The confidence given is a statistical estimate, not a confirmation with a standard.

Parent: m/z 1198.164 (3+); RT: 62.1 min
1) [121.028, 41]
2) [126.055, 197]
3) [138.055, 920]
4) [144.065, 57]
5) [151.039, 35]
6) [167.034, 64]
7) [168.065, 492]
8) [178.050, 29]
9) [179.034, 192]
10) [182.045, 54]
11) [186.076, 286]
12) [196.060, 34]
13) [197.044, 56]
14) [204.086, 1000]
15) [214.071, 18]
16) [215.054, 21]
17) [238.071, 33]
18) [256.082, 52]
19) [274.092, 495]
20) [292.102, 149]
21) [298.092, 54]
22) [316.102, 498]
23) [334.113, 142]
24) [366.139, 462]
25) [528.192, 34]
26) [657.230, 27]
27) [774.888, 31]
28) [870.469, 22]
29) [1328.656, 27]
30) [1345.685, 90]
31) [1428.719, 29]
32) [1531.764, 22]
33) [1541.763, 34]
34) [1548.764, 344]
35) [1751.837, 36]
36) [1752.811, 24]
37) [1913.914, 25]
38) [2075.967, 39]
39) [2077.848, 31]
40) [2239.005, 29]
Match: no reliable match

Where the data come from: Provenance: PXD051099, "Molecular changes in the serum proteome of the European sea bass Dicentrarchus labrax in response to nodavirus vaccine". Material from Dicentrarchus labrax was analysed. The study characterises the serum proteome of European sea bass by shotgun proteomics and compares serum from fish vaccinated against red-spotted grouper nervous necrosis nodavirus (RGNNV) with serum from unvaccinated fish. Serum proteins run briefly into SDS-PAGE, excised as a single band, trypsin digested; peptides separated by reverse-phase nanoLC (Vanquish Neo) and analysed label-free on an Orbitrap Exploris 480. Sample conditions: material: blood serum. Proteins were proteolysed with trypsin. The instrument used was Orbitrap Exploris 480.